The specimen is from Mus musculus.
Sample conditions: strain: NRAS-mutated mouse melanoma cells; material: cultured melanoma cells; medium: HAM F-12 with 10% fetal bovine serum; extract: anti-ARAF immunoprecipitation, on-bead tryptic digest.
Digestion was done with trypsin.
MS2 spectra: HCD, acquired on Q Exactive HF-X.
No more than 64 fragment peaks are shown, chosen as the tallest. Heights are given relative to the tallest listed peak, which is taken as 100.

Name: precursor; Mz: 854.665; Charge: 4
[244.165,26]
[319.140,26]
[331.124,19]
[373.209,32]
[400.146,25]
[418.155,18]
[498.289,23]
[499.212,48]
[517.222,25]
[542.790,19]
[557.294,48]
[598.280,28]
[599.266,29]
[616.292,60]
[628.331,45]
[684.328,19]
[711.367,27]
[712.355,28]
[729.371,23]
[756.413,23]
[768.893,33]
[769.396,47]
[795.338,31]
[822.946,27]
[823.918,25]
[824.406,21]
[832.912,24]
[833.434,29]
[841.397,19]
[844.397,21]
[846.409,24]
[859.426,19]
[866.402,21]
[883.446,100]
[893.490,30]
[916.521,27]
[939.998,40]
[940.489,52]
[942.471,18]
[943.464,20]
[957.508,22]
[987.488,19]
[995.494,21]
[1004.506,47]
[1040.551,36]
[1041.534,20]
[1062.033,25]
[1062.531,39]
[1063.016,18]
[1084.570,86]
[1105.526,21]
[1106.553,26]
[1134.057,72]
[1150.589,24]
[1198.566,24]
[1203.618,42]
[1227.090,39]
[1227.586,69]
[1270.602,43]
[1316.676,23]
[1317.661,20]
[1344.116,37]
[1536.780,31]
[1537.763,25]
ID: NTDSVVIFSGEGSDELTQGYIYFHKAPSPEK, 99%
Modified residues: none; Explained intensity: 68%; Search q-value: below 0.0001; Taxon: Mus musculus; Precursor neutral mass: 3414.631 Da
Peak annotations: 331.124 (b3); 373.209 (y3); 400.146 (b4-H2O); 418.155 (b4); 499.212 (b5-H2O); 517.222 (b5); 557.294 (y5); 598.280 (b6-H2O); 599.266 (b6-NH3); 616.292 (b6); 628.331 (y6); 711.367 (b7-H2O); 712.355 (b7-NH3); 729.371 (b7); 756.413 (y7); 768.893 (y13++); 769.396 (y13++ M+1); 823.918 (y14-H2O++); 824.406 (y14-NH3++); 832.912 (y14++); 859.426 (b8-NH3); 883.446 (y15++); 893.490 (y8); 939.998 (y16++); 995.494 (y17-H2O++); 1004.506 (y17++); 1040.551 (y9); 1062.033 (y18++); 1062.531 (y18++ M+1); 1105.526 (y19++); 1134.057 (y20++); 1198.566 (y21++); 1203.618 (y10); 1227.090 (y22++); 1227.586 (y22++ M+1); 1270.602 (y23++); 1316.676 (y11); 1344.116 (y24++); 1536.780 (y13)